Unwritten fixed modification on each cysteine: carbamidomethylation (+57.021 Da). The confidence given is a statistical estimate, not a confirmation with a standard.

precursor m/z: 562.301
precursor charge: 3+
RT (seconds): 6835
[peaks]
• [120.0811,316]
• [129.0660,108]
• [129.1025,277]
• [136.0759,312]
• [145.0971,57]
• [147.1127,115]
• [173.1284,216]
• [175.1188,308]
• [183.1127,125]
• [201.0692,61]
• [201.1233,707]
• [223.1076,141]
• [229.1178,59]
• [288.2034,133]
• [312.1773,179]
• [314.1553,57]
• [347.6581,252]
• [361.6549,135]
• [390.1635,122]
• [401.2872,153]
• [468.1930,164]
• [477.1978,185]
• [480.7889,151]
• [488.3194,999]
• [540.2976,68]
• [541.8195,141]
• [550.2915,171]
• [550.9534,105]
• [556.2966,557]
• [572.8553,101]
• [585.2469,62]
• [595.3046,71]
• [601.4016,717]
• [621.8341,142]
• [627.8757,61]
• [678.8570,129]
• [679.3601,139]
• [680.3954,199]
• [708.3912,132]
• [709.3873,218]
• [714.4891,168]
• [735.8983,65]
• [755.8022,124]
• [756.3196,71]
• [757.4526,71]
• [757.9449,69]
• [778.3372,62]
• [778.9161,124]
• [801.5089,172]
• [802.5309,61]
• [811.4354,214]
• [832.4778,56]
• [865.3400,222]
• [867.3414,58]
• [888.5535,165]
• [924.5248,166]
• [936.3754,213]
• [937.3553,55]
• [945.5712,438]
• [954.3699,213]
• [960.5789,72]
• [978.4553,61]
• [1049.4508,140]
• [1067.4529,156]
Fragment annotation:
ion	m/z
y1	175.1188
y2	288.2034
y3	401.2872
y4	488.3194
y5	601.4016
y6	714.4891
y8	888.5535
y9	945.5712
y10²⁺	541.8195
y11²⁺	621.8341
y12²⁺	678.8570
y14²⁺	778.9161
b5-H2O	585.2469
b6-H2O²⁺	361.6549
b7-H2O²⁺	390.1635
b8-NH3	867.3414
b9-NH3	954.3699
b9-H2O²⁺	477.1978
b10-NH3	1067.4529
precursor-H2O³⁺	556.2966
internal SL-CO	173.1284
internal SL-H2O	183.1127
internal SL	201.1233
y12²⁺ iso1	679.3601
Assignment: QSLNCHGSSLLSLLR
Posterior probability: 99%
Calculated mass: 1683.8726 Da | Bond coverage: 12 of 14 | Source protein: Tetratricopeptide repeat protein 14 (TTC14, Q96N46) | Taxon: Homo sapiens | Neutral mass: 1683.881 Da

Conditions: Origin (species): Homo sapiens. Sample conditions: strain: HEK293T; material: cells. Cleaved with trypsin. The data were collected using HCD fragmentation.